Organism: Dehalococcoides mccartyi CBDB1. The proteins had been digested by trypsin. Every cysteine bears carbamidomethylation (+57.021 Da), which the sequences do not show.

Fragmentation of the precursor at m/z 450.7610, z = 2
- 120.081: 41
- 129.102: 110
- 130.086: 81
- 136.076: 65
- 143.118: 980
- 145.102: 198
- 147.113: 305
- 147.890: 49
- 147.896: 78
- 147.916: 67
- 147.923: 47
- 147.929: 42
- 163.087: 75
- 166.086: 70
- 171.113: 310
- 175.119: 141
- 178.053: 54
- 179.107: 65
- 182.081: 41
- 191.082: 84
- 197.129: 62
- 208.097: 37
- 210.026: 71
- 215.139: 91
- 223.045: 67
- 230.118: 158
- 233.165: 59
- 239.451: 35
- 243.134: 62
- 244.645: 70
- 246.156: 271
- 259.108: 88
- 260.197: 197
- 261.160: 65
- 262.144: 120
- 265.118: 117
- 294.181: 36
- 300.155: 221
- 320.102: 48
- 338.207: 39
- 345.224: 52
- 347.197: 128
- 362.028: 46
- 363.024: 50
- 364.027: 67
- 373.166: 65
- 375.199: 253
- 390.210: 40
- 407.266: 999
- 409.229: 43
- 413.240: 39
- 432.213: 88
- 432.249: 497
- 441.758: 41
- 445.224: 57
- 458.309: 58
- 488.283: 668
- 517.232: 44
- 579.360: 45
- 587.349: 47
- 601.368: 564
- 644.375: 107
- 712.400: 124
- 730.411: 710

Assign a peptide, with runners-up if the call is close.
GLEIIEAR
ID confidence: 99%

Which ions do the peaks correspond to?
143.118: a2; 171.113: b2; 175.119: y1; 215.139: LE-CO internal; 243.134: LE internal; 244.645: y4^2; 246.156: y2; 300.155: b3; 375.199: y3; 413.240: b4; 441.758: precursor-H2O^2; 488.283: y4; 601.368: y5; 712.400: y6-H2O; 730.411: y6

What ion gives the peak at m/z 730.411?
The peak at m/z 730.411 belongs to y6, i.e. the last 6 residues (EIIEAR), charge 1+.

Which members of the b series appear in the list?
b2, b3 and b4.